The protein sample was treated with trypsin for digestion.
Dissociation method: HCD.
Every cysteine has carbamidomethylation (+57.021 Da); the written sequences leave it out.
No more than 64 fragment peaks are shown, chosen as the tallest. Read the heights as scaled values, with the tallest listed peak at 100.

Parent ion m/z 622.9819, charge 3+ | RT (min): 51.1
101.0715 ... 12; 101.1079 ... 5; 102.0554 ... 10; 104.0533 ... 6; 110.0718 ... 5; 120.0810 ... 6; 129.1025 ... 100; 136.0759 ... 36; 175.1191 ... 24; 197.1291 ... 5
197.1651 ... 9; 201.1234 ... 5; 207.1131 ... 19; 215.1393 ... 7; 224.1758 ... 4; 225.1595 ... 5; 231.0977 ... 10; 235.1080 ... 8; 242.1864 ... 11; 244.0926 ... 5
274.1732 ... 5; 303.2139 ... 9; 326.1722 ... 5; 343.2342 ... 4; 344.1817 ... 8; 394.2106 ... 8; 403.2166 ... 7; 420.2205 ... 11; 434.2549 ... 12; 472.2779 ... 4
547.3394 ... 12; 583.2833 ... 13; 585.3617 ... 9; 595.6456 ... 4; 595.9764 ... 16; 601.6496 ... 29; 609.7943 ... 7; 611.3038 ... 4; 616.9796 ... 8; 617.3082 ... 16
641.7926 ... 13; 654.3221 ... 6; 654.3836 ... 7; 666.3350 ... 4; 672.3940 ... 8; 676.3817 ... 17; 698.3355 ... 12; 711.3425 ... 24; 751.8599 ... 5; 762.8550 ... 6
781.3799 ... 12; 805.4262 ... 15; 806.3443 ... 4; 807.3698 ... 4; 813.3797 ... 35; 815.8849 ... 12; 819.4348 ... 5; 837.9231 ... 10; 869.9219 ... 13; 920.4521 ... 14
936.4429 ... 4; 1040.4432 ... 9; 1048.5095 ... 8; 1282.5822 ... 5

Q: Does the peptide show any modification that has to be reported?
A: Yes, it has oxidation on M7.

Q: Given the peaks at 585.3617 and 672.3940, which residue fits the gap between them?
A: The gap equals 87.0323 and corresponds to serine (S), which has a residue mass of 87.0320.

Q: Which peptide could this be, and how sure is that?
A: KLTELSM[+15.9949]QDEELMKR 0.99

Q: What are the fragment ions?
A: 175.1191 = y1 | 303.2139 = y2 | 434.2549 = y3 | 547.3394 = y4 | 274.1732 = y4²⁺ | 676.3817 = y5 | 805.4262 = y6 | 403.2166 = y6²⁺ | 920.4521 = y7 | 1048.5095 = y8 | 1282.5822 = y10 | 641.7926 = y10²⁺ | 698.3355 = y11²⁺ | 762.8550 = y12²⁺ | 813.3797 = y13²⁺ | 869.9219 = y14²⁺ | 242.1864 = b2 | 343.2342 = b3 | 472.2779 = b4 | 585.3617 = b5 | 672.3940 = b6 | 819.4348 = b7 | 394.2106 = y6-H2O²⁺ | 609.7943 = y10-CH4SO²⁺ | 666.3350 = y11-CH4SO²⁺ | 781.3799 = y13-CH4SO²⁺ | 837.9231 = y14-CH4SO²⁺ | 224.1758 = b2-H2O | 225.1595 = b2-NH3 | 654.3836 = b6-H2O | 101.1079 = a1 | 601.6496 = prec-CH4SO³⁺ | 616.9796 = prec-H2O³⁺ | 617.3082 = prec-NH3³⁺ | 197.1291 = int. LT-H2O | 201.1234 = int. LS | 215.1393 = int. LT | 231.0977 = int. TE | 244.0926 = int. QD | 326.1722 = int. LTE-H2O | 344.1817 = int. LTE | 101.0715 = imm(Q) | 102.0554 = imm(E) | 104.0533 = imm(M)

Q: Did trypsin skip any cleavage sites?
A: 2 missed, following K1 and K14.

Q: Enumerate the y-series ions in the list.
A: y1, y2, y3, y4, y5, y6, y7, y8, y10, y11, y12, y13 and y14.

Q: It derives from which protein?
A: Mitochondrial import inner membrane translocase subunit Tim10 (TIMM10, P62072), residues 68 to 82.

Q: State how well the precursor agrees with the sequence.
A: From the calculated m/z, 622.9815, an error of +0.6 ppm follows.